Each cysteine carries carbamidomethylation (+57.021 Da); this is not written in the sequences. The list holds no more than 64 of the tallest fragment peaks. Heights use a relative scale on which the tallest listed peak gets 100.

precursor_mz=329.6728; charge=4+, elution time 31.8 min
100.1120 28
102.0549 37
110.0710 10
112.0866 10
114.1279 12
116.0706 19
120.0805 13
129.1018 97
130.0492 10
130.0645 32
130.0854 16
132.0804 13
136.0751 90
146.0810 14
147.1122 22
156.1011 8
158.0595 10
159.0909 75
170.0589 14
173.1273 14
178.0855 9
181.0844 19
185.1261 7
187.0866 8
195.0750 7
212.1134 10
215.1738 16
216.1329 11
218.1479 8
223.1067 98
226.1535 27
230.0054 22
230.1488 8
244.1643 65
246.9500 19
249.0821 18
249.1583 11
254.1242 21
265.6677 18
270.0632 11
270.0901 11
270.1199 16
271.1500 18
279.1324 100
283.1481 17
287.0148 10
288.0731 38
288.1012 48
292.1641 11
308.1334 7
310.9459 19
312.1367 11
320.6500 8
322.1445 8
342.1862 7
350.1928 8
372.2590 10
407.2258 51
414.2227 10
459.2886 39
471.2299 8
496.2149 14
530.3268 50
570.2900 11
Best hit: NRAEEWASKPK (0.99)
Chemical formula: C57H90N18O18 | Calculated monoisotopic mass: 1314.6680 Da | Explained intensity: 37% | Bond coverage: 8 of 10 | Protein match: Probable E3 ubiquitin-protein ligase IRF2BPL (IRF2BPL, Q9H1B7) | Protein positions: 363-373 | Order not shown by the fragments: N1-R2, E5-W6
Peak identities: imm E 102.0549, imm R-NH3 112.0866, y1-H2O 129.1018, y1-NH3 130.0854, y1 147.1122, imm W 159.0909, y2-H2O 226.1535, y4^2 230.1488, y2 244.1643, b2-NH3 254.1242, y5^2 265.6677, b2 271.1500, b3 342.1862, y6-NH3^2 350.1928, y3 372.2590, y7-H2O^2 414.2227, y4 459.2886, b4 471.2299, y5 530.3268

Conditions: Species: Homo sapiens. Cleaved with trypsin. Which fragmentation method? HCD.